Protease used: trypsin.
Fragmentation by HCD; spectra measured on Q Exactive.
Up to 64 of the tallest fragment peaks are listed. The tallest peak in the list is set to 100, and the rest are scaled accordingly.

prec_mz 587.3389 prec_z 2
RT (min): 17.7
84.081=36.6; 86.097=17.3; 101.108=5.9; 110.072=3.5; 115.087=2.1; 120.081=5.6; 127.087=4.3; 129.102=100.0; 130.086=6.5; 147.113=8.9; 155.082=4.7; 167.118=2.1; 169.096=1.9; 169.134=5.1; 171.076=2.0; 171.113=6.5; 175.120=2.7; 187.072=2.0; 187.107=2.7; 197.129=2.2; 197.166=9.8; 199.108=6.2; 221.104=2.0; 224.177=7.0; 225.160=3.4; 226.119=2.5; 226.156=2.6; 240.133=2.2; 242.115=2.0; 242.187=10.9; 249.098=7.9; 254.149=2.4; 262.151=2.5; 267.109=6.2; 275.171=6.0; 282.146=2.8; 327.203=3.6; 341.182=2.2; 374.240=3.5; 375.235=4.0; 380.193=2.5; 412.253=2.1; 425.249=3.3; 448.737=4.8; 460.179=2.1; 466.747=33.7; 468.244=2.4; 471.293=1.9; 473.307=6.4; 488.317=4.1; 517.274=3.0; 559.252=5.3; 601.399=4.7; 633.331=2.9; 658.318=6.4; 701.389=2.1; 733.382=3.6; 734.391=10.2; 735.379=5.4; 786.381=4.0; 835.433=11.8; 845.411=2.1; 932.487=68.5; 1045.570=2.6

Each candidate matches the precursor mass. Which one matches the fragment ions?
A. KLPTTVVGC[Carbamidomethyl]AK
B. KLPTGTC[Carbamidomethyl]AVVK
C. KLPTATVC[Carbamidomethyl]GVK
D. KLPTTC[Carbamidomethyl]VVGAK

Option D.

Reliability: 99%
Marked peaks:
129.102 → y1-H2O
932.487 → y9
84.081 → Imm-K-NH3
466.747 → y9++
86.097 → Imm-L/I
835.433 → y8
242.187 → b2
734.391 → y7
147.113 → y1
224.177 → b2-H2O
130.086 → y1-NH3
171.113 → int(PT-CO)
473.307 → y5
658.318 → int(PTTC[Carbamidomethyl]VV)
199.108 → int(PT)
275.171 → y3
101.108 → a1
559.252 → int(PTTC[Carbamidomethyl]V)
327.203 → int(VVGA)
374.240 → y4
225.160 → b2-NH3
1045.570 → y10